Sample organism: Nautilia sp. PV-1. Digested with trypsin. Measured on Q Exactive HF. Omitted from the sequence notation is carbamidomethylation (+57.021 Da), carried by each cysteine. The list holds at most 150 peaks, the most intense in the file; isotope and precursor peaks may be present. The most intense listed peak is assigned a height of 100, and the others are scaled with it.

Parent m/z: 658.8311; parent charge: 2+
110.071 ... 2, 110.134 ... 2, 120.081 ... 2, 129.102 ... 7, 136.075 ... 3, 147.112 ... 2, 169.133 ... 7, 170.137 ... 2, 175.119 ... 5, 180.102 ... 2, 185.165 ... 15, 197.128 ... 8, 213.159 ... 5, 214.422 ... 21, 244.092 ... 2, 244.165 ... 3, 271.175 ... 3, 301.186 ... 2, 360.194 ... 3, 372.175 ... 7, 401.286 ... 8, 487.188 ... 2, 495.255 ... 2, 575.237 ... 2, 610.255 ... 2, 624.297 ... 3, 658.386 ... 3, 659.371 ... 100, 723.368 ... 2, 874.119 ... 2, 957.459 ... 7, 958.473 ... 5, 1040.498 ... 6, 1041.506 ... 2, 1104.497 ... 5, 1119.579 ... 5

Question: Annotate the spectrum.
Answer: 147.112: y1 +K | 495.255: y4 +NAY | 624.297: y5 +E | 723.368: y6 +V | 957.459: y8 +SF | 1104.497: y9 +M(ox) | 213.159: b2 +VI | 360.194: b3 +M(ox) | 129.102: y1-H2O | 1040.498: y9-CH4SO | 185.165: a2 | 120.081: immonium F | 136.075: immonium Y | 1041.506: y9-CH4SO iso1

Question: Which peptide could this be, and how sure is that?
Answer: VIM(ox)SFVENAYK
ID confidence: 0.99
Close rivals: n/a

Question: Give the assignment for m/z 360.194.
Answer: The signal at m/z 360.194 is annotated b3: the first 3 residues (VIM), charge 1+.

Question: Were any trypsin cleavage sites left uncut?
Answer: None present.

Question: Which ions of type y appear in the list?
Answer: y1, y4, y5, y6, y8 and y9.

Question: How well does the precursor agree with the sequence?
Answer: Calculation gives m/z 658.8314, hence an error of -0.4 ppm.